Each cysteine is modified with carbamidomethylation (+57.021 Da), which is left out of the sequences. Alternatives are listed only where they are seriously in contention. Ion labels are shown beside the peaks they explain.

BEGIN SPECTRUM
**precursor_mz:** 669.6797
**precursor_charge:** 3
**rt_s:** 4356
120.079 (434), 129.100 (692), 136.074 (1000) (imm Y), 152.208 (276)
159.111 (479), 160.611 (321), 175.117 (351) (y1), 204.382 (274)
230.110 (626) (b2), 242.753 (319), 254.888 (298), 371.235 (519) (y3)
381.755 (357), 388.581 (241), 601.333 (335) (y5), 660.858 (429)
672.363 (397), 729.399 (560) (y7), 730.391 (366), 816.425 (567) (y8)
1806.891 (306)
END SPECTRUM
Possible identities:
* TQVTIEYINESGAMVPVR 90%
PTMs: none
Mass error: +1.5 ppm
Matched intensity: 43%
Cleavages seen: 6 of 17
Source protein: S-adenosylmethionine synthase 4 (METK4, Q9LUT2)
Location: 170-187
Organism: Arabidopsis thaliana
Measured neutral mass: 2006.017 Da
Order taken from the database: T1-Q2, V3-E10, G12-A13, M14-V15, P16-V17

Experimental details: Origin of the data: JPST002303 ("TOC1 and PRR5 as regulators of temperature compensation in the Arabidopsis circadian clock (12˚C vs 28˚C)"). Sample species: Arabidopsis thaliana. Proteins were subjected to digestion with trypsin. Instrument: Orbitrap Exploris 480; fragmentation: HCD.